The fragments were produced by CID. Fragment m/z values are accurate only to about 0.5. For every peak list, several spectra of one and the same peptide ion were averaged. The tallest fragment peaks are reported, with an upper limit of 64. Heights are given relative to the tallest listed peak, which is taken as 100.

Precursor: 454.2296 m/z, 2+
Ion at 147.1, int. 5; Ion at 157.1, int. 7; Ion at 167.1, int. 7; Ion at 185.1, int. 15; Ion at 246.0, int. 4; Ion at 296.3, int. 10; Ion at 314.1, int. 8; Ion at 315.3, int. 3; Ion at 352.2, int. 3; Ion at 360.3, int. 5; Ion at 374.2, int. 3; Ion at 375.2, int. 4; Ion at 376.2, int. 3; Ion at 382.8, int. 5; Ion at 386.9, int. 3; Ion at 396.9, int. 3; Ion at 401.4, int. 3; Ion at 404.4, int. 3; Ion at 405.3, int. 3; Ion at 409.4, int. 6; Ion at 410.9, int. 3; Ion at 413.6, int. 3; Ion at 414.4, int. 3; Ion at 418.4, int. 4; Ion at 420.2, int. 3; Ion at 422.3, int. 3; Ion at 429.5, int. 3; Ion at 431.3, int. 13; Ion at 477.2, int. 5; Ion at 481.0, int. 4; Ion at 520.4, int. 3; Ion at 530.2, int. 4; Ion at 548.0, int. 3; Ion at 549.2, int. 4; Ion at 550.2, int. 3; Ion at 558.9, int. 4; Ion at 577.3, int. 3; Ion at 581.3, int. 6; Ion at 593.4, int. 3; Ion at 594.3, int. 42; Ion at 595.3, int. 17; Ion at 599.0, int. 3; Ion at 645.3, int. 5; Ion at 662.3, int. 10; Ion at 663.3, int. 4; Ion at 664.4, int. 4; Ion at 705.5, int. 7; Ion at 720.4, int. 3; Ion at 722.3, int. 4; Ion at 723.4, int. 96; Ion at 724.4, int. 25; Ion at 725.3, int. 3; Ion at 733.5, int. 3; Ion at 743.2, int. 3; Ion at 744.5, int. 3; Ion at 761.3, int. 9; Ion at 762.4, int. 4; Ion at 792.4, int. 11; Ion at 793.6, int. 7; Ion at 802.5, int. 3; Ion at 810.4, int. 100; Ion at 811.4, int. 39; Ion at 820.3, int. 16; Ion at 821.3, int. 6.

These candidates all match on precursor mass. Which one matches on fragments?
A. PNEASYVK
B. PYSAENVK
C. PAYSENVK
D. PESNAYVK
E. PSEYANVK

Answer: E

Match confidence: 99%
Ion assignments:
- y7, 810.4
- y6, 723.4
- y5, 594.3
- y7 isotope, 811.4
- y6 isotope, 724.4
- y5 isotope, 595.3
- b2, 185.1
- y4, 431.3
- y7-H2O, 792.4
- b6, 662.3
- b7, 761.3
- b3, 314.1
- a2, 157.1
- b2-H2O, 167.1
- y7-H2O isotope, 793.6
- b6-NH3, 645.3
- y3, 360.3
- y1, 147.1
- b4, 477.2
- b6 isotope, 663.3
- b7 isotope, 762.4
- b5-H2O, 530.2
- y5-NH3, 577.3